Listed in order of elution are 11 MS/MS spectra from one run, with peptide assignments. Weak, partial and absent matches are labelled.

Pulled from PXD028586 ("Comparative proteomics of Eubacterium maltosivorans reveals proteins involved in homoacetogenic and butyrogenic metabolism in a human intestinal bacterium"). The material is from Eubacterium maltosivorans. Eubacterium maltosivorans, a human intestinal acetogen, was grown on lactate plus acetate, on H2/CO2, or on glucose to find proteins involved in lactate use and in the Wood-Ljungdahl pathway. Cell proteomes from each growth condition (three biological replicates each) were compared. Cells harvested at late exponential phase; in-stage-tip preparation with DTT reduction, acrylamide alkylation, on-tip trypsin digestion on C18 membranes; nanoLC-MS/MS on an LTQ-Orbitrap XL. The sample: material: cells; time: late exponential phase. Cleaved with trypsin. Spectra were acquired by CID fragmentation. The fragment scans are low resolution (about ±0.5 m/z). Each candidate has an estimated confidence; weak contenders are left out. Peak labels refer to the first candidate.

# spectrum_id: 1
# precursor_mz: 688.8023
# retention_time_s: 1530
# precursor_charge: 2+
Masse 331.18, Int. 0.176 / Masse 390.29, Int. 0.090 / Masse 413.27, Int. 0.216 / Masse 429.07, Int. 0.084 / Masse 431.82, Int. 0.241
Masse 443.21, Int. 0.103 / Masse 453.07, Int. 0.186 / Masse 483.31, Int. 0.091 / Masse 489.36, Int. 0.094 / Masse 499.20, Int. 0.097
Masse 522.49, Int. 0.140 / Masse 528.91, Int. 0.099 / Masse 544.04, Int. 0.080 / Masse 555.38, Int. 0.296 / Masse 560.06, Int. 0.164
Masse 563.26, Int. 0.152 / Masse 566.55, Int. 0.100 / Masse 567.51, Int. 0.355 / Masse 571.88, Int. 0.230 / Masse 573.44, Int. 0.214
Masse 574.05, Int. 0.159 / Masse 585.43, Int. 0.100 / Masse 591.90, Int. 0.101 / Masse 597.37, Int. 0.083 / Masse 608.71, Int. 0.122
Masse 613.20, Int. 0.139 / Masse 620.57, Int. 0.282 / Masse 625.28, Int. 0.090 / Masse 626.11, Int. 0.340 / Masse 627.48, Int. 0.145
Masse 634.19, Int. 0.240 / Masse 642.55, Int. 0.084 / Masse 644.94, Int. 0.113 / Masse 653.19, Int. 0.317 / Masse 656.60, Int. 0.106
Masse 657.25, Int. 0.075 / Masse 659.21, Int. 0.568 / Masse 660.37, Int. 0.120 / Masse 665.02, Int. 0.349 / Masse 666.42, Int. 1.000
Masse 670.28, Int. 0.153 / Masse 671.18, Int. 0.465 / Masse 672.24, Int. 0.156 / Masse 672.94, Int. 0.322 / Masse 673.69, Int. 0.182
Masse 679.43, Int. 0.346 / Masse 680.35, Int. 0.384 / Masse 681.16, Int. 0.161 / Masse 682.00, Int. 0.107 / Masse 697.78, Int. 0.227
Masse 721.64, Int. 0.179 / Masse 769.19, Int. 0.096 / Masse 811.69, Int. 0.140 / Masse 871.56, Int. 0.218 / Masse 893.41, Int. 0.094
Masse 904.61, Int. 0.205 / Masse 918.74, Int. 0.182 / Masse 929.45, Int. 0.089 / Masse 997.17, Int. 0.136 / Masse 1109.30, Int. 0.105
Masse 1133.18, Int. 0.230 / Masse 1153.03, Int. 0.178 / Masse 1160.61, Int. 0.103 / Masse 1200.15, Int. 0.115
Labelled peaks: no assignments
Sequence: unknown
Precursor neutral mass: 1375.590 Da

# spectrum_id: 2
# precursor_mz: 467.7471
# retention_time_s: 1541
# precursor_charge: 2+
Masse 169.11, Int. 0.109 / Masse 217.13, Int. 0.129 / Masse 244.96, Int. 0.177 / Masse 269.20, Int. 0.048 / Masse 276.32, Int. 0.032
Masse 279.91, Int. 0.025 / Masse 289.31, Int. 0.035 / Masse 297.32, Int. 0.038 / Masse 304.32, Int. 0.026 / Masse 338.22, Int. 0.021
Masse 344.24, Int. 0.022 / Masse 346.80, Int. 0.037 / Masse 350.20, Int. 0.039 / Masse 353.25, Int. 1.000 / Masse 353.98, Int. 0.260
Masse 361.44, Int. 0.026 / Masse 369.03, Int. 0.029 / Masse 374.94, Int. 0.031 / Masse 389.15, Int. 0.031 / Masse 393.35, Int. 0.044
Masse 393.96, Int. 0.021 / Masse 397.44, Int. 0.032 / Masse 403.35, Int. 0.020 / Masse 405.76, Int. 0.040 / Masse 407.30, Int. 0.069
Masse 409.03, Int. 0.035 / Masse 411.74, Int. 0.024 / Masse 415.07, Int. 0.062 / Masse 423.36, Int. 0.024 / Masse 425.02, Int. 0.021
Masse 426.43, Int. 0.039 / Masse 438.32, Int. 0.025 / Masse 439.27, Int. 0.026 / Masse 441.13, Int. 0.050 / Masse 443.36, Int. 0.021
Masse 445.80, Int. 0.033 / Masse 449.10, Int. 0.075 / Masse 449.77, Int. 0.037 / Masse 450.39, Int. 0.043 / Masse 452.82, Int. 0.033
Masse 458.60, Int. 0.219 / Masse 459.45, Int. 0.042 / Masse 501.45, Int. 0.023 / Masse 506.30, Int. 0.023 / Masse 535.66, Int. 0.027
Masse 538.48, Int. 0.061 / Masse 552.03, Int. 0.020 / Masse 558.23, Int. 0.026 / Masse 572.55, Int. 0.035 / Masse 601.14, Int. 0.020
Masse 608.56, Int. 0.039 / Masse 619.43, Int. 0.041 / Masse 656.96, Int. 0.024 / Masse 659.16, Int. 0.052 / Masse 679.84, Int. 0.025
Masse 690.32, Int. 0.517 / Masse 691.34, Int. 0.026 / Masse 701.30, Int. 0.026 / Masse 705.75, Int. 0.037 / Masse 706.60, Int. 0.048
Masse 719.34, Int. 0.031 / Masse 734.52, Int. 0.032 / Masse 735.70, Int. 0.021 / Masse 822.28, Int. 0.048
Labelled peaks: 389.15 y3 +LEK | 690.32 y6 +AET | 244.96 b2 +IM | 659.16 b6 | 217.13 a2 | 458.60 parent-H2O^2 | 691.34 y6 M+1
Sequence: IMAETLEK, 0.25; alternatively something unlisted, 0.75
Precursor neutral mass: 933.480 Da

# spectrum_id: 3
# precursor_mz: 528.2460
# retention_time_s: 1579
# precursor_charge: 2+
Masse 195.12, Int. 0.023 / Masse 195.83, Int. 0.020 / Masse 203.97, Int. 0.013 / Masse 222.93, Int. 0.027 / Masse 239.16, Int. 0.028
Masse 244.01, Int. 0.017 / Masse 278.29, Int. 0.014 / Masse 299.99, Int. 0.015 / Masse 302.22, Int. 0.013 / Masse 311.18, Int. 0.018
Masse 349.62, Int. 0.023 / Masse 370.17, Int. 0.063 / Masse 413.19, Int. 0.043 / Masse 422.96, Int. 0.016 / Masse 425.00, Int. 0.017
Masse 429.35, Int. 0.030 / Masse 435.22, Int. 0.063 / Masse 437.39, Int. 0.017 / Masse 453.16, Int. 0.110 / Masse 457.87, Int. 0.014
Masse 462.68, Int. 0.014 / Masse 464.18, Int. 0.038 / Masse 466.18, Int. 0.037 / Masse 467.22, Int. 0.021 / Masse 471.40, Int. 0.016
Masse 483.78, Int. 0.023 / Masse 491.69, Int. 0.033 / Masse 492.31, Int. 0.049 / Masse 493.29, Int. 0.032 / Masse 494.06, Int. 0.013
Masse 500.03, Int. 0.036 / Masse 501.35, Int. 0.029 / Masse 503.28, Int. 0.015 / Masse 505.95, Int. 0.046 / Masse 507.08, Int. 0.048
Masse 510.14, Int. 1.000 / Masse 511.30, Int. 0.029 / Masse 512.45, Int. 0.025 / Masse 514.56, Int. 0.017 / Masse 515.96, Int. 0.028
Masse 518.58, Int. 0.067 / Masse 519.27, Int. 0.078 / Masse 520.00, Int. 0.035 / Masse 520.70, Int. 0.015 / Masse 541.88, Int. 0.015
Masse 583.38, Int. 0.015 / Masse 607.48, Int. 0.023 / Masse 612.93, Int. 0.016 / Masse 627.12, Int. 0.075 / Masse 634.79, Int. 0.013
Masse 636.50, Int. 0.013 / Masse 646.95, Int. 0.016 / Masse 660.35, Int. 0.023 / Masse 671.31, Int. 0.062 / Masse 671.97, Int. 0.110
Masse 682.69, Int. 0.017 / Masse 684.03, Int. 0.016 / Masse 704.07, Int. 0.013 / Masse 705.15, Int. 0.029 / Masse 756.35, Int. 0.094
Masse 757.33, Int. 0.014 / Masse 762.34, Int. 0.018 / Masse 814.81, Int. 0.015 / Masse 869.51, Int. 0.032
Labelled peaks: 756.35 y6 | 869.51 y7 +L | 435.22 y7^2 | 429.35 b4 | 757.33 y6 M+1
Sequence: DALETYSEK, 0.30; alternatively something unlisted, 0.70
Precursor neutral mass: 1054.477 Da

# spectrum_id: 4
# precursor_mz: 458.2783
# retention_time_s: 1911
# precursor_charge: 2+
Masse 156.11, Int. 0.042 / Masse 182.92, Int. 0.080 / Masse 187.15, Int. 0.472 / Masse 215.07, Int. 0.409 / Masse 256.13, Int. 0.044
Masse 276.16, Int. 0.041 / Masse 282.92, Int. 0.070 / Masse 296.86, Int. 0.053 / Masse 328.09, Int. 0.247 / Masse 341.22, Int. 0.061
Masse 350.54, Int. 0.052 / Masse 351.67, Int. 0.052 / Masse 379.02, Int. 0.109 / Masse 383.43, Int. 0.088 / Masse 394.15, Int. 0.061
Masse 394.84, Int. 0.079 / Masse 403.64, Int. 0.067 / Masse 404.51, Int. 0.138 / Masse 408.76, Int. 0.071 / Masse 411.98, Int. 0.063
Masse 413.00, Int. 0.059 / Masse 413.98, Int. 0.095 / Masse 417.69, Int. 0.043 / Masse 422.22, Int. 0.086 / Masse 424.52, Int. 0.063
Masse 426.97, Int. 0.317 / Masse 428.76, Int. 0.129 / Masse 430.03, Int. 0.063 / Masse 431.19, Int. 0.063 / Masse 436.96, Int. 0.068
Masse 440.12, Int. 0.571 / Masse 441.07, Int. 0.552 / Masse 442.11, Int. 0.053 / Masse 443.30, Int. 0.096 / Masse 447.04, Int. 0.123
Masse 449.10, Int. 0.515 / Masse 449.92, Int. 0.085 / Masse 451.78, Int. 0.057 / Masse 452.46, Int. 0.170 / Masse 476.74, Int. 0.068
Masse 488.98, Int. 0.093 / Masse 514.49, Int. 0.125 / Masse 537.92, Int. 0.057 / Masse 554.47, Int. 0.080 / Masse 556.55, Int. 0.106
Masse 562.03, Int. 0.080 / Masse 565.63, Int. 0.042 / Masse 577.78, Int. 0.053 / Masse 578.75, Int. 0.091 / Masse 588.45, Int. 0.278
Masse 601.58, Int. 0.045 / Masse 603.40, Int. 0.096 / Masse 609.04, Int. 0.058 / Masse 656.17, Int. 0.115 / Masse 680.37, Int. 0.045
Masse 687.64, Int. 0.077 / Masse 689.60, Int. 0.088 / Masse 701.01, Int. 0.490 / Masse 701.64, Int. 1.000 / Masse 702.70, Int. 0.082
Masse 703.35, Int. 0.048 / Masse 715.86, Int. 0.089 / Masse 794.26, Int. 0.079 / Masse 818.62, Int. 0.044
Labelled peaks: no assignments
Sequence: no peptide assigned
Precursor neutral mass: 914.542 Da

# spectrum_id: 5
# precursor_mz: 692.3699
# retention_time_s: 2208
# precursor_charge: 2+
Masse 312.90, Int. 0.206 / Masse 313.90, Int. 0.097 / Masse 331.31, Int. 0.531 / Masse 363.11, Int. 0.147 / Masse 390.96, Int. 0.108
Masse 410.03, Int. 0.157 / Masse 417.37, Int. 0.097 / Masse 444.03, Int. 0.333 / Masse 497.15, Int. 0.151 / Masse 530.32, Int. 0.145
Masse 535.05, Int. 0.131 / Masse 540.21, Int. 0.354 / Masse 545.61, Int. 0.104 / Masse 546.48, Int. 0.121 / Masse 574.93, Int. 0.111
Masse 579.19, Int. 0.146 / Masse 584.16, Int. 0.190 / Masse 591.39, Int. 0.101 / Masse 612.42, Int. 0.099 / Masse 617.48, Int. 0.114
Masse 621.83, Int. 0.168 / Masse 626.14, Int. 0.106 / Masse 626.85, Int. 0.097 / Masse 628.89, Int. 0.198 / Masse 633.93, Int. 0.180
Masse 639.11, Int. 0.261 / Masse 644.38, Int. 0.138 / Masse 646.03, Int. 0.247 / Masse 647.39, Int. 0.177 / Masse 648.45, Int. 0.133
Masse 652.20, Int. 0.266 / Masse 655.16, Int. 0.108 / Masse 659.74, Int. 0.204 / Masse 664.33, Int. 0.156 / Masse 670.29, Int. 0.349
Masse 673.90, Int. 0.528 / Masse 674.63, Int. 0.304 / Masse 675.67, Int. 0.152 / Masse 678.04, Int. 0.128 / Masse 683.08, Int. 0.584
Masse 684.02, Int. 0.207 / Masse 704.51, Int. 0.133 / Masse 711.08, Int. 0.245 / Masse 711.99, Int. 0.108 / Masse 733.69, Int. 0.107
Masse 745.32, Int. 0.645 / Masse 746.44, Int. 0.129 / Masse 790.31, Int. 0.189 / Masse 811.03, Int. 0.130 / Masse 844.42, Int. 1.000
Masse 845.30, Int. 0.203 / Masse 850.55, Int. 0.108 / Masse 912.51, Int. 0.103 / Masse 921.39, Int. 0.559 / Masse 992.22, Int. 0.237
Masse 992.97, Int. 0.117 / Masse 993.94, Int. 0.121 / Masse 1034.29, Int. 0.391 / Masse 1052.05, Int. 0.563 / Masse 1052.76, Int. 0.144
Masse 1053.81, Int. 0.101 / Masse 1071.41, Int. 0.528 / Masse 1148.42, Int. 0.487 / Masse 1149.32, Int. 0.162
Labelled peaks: no assignments
Sequence: no reliable match
Precursor neutral mass: 1382.725 Da

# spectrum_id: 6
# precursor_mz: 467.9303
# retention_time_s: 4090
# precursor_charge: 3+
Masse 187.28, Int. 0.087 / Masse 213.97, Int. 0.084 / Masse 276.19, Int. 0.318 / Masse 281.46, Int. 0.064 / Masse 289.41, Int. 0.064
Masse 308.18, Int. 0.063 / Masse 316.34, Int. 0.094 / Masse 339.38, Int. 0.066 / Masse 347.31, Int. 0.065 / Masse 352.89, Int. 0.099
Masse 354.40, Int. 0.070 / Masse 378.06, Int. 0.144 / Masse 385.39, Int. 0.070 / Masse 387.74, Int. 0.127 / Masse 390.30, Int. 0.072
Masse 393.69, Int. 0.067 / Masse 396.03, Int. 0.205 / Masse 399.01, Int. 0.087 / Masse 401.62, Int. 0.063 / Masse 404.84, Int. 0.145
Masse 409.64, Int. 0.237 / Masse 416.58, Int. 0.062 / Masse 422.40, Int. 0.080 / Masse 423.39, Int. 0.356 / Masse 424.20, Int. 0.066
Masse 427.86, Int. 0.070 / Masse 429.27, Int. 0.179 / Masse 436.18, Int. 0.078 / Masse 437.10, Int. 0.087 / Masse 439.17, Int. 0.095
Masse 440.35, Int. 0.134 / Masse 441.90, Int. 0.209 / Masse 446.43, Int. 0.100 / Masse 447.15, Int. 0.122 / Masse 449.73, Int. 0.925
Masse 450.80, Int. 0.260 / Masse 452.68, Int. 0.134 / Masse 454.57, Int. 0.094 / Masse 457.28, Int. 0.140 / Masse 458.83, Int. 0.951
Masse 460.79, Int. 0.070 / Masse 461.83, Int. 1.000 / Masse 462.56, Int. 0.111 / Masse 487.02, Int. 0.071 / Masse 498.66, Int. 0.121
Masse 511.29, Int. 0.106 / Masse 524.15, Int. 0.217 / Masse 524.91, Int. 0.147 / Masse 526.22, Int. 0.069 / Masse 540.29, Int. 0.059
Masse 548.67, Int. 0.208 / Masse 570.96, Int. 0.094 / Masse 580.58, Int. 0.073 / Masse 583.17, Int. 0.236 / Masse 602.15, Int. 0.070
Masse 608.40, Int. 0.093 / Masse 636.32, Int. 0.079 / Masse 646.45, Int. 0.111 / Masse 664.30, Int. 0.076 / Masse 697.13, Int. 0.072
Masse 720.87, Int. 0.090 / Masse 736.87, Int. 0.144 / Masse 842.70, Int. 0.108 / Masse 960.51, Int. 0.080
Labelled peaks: no assignments
Sequence: no confident match
Precursor neutral mass: 1400.769 Da

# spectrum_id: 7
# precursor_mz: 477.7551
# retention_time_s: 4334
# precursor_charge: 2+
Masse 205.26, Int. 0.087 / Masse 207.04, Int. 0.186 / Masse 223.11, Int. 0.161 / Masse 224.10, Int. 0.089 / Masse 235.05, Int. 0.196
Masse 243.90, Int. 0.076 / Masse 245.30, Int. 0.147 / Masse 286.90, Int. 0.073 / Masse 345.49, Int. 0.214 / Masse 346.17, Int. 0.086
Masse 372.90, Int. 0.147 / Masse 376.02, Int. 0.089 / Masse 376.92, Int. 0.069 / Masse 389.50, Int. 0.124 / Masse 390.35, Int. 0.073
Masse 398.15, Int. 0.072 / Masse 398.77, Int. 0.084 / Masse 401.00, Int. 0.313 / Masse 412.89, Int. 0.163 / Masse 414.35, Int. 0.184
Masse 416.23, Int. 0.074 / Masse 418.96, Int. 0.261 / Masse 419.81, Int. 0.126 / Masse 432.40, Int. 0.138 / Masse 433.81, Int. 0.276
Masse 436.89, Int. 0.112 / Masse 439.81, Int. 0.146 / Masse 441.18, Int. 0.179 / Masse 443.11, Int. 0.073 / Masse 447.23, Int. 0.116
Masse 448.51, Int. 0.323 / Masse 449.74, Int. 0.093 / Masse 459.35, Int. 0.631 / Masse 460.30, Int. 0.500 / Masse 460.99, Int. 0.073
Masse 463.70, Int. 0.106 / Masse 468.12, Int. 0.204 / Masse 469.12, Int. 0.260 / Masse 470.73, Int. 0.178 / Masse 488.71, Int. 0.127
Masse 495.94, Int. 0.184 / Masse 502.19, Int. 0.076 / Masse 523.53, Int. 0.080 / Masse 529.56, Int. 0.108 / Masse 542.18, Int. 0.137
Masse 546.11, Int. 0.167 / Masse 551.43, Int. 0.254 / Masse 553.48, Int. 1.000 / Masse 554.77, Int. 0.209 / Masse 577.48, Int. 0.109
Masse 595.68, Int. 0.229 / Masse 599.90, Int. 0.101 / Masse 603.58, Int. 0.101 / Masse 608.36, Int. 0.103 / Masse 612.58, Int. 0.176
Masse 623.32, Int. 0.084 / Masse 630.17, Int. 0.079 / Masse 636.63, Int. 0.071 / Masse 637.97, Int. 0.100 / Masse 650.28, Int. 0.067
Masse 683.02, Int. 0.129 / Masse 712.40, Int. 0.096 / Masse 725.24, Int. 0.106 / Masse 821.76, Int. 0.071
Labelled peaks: no assignments
Sequence: no peptide assigned
Precursor neutral mass: 953.496 Da

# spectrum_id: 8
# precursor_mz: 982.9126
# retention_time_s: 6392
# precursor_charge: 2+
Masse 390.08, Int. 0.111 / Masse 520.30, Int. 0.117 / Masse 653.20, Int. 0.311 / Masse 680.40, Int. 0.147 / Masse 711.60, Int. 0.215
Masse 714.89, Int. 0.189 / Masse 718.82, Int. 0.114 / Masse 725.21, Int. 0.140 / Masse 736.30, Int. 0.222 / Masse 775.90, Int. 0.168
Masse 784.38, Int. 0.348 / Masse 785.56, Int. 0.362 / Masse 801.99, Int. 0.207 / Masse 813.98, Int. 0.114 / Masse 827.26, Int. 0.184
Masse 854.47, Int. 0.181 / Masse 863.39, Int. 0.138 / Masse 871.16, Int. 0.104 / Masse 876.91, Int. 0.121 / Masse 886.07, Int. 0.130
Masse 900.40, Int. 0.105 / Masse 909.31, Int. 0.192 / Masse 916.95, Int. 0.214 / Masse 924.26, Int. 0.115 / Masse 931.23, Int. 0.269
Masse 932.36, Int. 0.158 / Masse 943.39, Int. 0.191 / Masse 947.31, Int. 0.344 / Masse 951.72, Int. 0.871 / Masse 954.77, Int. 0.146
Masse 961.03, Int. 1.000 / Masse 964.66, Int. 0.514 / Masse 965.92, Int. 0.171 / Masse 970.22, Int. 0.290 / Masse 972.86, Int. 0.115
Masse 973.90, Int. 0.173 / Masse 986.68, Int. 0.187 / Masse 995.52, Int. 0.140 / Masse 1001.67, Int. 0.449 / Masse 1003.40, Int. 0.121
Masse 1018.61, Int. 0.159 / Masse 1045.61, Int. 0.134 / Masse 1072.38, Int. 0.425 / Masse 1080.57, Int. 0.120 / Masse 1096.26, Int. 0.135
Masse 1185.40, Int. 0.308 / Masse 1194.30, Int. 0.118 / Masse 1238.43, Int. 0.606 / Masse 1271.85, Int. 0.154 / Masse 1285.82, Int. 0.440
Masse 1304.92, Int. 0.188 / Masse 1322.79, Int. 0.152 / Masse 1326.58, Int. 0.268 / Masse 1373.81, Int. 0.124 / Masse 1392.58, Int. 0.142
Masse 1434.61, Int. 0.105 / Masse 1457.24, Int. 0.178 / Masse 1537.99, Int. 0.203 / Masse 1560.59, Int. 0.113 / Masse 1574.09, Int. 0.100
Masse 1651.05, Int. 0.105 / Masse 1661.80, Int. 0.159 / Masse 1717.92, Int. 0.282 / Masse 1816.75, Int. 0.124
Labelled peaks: no assignments
Sequence: unknown
Precursor neutral mass: 1963.811 Da

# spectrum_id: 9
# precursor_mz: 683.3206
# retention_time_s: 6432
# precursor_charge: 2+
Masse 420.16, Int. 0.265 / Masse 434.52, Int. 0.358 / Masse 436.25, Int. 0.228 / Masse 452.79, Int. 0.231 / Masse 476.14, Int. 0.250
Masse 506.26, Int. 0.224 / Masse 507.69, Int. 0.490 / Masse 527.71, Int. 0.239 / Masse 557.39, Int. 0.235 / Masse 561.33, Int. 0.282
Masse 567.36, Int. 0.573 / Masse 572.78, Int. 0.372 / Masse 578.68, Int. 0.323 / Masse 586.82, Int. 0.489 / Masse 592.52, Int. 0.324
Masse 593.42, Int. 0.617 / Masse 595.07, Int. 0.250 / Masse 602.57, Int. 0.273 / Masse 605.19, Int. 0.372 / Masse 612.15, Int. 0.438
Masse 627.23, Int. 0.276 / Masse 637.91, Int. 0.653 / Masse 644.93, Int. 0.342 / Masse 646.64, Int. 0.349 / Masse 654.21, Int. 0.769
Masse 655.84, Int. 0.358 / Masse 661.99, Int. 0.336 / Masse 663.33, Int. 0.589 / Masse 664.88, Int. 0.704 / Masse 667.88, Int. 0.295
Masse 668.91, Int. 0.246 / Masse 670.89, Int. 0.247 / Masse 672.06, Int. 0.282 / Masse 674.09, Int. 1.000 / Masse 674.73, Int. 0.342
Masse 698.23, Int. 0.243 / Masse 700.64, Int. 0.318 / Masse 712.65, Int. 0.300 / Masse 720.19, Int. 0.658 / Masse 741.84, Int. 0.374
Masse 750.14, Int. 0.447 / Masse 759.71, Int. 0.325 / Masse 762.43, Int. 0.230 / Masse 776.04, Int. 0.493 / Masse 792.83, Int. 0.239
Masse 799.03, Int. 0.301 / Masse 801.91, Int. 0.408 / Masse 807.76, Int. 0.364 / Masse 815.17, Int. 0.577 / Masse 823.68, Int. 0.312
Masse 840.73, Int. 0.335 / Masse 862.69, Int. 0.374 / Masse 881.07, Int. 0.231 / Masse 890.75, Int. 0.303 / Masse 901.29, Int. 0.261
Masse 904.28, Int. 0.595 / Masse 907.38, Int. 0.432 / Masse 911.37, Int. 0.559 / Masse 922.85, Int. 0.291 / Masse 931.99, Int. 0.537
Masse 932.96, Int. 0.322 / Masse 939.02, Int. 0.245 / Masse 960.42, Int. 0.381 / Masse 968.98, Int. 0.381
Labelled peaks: no assignments
Sequence: unknown
Precursor neutral mass: 1364.627 Da

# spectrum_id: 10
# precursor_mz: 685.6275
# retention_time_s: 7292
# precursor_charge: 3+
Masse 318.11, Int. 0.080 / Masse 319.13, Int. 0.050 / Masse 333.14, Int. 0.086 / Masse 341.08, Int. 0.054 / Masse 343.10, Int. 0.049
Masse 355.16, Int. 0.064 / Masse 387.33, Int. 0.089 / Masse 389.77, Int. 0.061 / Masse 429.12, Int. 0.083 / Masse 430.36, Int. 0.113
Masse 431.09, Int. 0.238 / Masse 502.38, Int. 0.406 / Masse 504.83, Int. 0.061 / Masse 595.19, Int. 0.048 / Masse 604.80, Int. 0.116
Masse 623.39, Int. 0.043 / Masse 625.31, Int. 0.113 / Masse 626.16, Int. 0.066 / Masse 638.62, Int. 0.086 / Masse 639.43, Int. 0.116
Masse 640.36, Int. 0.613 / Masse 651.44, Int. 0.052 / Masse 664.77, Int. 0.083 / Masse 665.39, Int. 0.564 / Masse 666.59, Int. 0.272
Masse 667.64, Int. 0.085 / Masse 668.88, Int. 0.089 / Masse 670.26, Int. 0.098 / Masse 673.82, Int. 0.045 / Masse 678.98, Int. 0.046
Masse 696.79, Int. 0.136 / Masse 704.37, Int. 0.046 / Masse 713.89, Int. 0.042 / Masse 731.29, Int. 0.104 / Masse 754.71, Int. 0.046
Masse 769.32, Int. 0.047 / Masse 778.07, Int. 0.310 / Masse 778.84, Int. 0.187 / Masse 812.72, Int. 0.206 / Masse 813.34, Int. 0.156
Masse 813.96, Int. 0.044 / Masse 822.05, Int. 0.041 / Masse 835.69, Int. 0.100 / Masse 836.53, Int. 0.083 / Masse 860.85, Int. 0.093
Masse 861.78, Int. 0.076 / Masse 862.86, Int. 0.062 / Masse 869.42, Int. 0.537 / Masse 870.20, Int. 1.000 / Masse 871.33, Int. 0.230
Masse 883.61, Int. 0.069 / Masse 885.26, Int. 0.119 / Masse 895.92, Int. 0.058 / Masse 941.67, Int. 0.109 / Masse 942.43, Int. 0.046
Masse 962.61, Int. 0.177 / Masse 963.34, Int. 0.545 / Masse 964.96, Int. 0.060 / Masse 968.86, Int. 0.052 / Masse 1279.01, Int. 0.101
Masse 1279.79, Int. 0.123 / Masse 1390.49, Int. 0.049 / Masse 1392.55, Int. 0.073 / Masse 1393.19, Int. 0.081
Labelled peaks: no assignments
Sequence: unknown
Precursor neutral mass: 2053.861 Da

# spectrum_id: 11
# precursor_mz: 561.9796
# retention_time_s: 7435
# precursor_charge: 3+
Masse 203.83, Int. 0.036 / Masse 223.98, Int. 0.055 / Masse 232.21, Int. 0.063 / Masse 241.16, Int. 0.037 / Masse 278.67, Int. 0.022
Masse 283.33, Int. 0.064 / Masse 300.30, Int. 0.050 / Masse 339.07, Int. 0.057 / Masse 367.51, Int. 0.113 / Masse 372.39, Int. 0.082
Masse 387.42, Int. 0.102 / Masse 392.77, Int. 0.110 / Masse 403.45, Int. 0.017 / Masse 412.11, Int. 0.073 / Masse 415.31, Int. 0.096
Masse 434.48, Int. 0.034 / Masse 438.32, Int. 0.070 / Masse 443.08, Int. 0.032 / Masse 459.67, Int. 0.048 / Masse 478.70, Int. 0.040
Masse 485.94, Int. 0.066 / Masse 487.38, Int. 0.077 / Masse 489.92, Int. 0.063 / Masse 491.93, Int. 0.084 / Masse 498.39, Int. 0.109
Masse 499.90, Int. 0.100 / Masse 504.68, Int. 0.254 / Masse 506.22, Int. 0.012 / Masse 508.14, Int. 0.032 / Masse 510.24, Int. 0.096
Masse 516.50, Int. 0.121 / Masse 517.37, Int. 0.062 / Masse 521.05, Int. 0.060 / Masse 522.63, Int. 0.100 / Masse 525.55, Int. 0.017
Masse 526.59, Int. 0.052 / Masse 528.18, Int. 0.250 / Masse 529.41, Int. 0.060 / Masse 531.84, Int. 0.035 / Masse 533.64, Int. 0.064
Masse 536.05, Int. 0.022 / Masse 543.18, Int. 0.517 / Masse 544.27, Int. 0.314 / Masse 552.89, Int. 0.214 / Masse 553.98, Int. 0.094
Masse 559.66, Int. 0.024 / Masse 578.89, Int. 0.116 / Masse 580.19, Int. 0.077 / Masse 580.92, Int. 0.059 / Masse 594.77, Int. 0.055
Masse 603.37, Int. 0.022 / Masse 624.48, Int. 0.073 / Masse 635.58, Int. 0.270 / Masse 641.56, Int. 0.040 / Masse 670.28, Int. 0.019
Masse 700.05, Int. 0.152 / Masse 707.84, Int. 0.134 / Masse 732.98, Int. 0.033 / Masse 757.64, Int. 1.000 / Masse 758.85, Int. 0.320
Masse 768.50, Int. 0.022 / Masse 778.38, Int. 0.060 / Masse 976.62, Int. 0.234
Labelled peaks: 522.63 y10^2 | 578.89 y11^2 +I | 635.58 y12^2 +I | 700.05 y13^2 +E | 757.64 y14^2 +D | 543.18 y15^3 +I | 415.31 b4 | 528.18 b5 +I | 510.24 b5-H2O
Sequence: GIDEIIAGIEEAAVKR, 0.90
Protein: Transcriptional regulator (CPZ25_011960, A0A4P9C8Z9)
Residues: 110-125
Precursor neutral mass: 1682.917 Da